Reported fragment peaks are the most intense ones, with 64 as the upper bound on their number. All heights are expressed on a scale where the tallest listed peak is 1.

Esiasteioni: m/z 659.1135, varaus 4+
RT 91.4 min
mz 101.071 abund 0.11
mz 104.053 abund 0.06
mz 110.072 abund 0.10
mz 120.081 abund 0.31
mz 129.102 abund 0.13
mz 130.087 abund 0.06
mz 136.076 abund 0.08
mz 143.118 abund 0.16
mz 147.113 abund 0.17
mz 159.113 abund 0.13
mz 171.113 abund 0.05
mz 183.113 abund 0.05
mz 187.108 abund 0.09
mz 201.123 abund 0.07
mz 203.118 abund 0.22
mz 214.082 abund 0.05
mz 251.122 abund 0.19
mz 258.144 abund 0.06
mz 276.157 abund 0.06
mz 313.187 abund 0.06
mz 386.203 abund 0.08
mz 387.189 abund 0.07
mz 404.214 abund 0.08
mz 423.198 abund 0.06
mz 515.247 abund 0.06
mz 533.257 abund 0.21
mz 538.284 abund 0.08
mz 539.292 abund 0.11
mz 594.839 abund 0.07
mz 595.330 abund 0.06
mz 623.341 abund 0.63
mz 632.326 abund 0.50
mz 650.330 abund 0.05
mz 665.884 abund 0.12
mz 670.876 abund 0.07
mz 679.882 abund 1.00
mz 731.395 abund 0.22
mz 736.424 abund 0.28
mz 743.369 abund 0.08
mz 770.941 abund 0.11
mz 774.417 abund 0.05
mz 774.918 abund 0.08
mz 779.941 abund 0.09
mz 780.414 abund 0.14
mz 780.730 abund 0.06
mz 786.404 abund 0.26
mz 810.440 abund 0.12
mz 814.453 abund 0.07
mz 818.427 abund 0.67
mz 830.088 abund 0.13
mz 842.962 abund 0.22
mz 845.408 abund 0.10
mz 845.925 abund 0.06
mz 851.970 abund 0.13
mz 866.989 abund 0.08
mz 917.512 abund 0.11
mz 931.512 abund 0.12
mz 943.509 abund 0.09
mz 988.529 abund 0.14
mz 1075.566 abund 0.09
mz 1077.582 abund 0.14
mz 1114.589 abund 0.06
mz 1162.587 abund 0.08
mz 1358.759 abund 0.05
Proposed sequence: AVDHINSRIAPALISSGISVVEQEK
Probability: 0.99
Modified residues: none; Error: +2.5 ppm; Intensity explained: 72%; Bond coverage: 18 of 24; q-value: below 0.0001; From protein: Gamma-enolase (Eno2, P17183); Position in protein: 65-89; Protein's organism: Mus musculus; Observed mass: 2632.425 Da; Stretches of unproven order: A1-V2, D3-H4, I5-N6, S7-I9, P11-A12
What each peak is: 101.07 (immonium Q), 110.07 (immonium H), 129.10 (y1-H2O), 130.09 (y1-NH3), 143.12 (a2), 147.11 (y1), 159.11 (int(SV-CO)), 171.11 (b2), 183.11 (int(IS-H2O)), 187.11 (int(SV)), 201.12 (int(IS)), 258.14 (a3), 276.16 (y2), 386.20 (y3-H2O), 387.19 (y3-NH3), 404.21 (y3), 423.20 (b4), 515.25 (y4-H2O), 533.26 (y4), 538.28 (y10 2+), 539.29 (b10 2+), 623.34 (b12 2+), 632.33 (y5), 650.33 (b6), 670.88 (b13-H2O 2+), 679.88 (b13 2+), 731.40 (y6), 736.42 (b14 2+), 770.94 (b15-H2O 2+), 779.94 (b15 2+), 814.45 (y16 2+), 818.43 (y7), 842.96 (b17-H2O 2+), 851.97 (b17 2+), 931.51 (y8), 943.51 (b19-NH3 2+), 988.53 (y9), 1075.57 (y10), 1077.58 (b10), 1162.59 (y11), 1358.76 (b13)

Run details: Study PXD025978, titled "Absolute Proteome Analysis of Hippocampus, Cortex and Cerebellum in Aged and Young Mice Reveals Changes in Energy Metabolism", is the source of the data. Sample source (organism): Mus musculus. Recorded for this sample: strain: C57BL/10J; extract: SDS lysate, MED FASP LysC and trypsin digest. The protease used was trypsin. Acquired on Q Exactive HF with HCD.